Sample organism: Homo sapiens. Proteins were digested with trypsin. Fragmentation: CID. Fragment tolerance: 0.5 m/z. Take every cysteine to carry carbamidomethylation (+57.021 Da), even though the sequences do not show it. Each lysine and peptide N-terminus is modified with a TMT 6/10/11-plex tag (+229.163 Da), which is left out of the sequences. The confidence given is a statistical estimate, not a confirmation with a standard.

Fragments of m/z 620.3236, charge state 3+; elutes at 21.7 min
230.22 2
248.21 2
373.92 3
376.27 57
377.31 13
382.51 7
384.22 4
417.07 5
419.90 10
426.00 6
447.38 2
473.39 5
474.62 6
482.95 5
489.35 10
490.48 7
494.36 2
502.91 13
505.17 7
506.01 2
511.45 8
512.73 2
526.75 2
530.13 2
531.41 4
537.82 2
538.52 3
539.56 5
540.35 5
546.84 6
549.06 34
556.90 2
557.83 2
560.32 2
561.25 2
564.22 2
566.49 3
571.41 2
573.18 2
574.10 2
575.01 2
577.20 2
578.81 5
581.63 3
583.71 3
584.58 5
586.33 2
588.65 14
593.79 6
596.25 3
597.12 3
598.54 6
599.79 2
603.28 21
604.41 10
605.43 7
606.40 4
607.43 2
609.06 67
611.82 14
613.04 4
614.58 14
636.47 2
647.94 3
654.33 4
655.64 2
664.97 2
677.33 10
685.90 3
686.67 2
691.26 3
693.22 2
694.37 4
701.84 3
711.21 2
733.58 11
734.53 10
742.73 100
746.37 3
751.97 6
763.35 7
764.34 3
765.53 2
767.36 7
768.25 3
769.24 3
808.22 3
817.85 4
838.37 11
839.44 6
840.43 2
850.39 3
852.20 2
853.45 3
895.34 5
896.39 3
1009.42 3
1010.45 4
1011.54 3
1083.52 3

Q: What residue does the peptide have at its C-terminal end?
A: K, that is, lysine.

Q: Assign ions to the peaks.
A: 742.73 (b11++), 376.27 (y1), 549.06 (b8++), 603.28 (y3 or y9++), 614.58 (prec-H2O+++), 377.31 (y1 iso1), 733.58 (b11-H2O++ or y11++), 838.37 (b5), 489.35 (y2), 419.90 (b5++), 767.36 (b4), 763.35 (y4), 839.44 (b5 iso1), 895.34 (b6), 654.33 (b3), 1009.42 (b7), 768.25 (b4 iso1), 764.34 (y4 iso1), 850.39 (y5), 896.39 (b6 iso1)

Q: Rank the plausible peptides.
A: YTCIAGNSCNIK
Probability: 99%

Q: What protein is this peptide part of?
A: Inactive tyrosine-protein kinase 7 (PTK7, Q13308), residues 662 to 673.

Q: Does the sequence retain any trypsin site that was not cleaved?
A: Missed cleavages: none.

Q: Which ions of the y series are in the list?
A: y1, y2, y4 and y5.

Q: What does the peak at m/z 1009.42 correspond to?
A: The peak at m/z 1009.42 belongs to b7, i.e. the first 7 residues (YTCIAGN), charge 1+.